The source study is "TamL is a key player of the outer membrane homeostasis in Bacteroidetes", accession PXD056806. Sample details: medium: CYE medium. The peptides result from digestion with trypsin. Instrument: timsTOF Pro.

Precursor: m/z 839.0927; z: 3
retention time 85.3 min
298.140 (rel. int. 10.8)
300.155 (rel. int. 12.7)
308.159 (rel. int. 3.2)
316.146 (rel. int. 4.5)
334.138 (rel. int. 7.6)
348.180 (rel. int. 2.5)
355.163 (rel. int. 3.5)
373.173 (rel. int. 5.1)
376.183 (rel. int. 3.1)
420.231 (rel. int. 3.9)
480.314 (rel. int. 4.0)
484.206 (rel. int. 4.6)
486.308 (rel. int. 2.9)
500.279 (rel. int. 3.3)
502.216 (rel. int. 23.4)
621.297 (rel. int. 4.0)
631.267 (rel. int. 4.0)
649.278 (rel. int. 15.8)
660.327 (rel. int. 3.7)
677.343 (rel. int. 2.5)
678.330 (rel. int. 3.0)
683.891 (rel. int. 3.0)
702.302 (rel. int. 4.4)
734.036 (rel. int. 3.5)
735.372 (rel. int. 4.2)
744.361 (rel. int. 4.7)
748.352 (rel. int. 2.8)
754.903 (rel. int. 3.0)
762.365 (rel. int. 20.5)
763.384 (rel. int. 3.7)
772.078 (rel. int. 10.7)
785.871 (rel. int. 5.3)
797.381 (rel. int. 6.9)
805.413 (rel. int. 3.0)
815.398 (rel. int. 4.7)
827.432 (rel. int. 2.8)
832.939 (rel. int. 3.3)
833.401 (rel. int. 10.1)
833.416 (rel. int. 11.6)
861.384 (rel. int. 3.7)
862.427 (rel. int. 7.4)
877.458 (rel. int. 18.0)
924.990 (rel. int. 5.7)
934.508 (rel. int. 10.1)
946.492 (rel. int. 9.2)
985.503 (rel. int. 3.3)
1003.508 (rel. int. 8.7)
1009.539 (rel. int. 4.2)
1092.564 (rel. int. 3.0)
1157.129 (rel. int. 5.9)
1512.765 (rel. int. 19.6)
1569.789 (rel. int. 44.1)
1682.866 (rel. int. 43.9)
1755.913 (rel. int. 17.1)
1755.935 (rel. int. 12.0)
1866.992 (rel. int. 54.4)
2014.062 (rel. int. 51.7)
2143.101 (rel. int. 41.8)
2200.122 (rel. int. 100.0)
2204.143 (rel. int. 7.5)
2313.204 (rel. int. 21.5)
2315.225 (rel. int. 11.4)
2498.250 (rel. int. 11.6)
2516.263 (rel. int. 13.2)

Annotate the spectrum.
677.343 = y6 | 805.413 = y7 | 862.427 = y8 | 1512.765 = y14 | 1569.789 = y15 | 1682.866 = y16 | 877.458 = y17 2+ | 1866.992 = y18 | 2014.062 = y19 | 2143.101 = y20 | 2200.122 = y21 | 2313.204 = y22 | 1157.129 = y22 2+ | 316.146 = b3 | 373.173 = b4 | 502.216 = b5 | 649.278 = b6 | 762.365 = b7 | 833.401 = b8 | 946.492 = b9 | 1003.508 = b10 | 827.432 = b16 2+ | 660.327 = y6-NH3 | 832.939 = y16-H2O 2+ | 924.990 = y18-H2O 2+ | 298.140 = b3-H2O | 355.163 = b4-H2O | 484.206 = b5-H2O | 631.267 = b6-H2O | 744.361 = b7-H2O | 815.398 = b8-H2O | 985.503 = b10-H2O | 833.416 = parent-NH3 3+ | 300.155 = LGE internal | 334.138 = GEF internal

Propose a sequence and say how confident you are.
#1 DSLGEFLALGASLEHLGQTLDNSK - 99%

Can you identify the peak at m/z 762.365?
At m/z 762.365: b7, corresponding to the first 7 residues (DSLGEFL), charge 1+.

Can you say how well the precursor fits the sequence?
The calculated m/z comes out at 839.0940, for an error of -1.6 ppm.

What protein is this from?
Isocitrate dehydrogenase [NADP] (BKM63_11980, A0A1J7BRF2), residues 601 to 624; the same sequence is also encoded elsewhere (other genes: 1).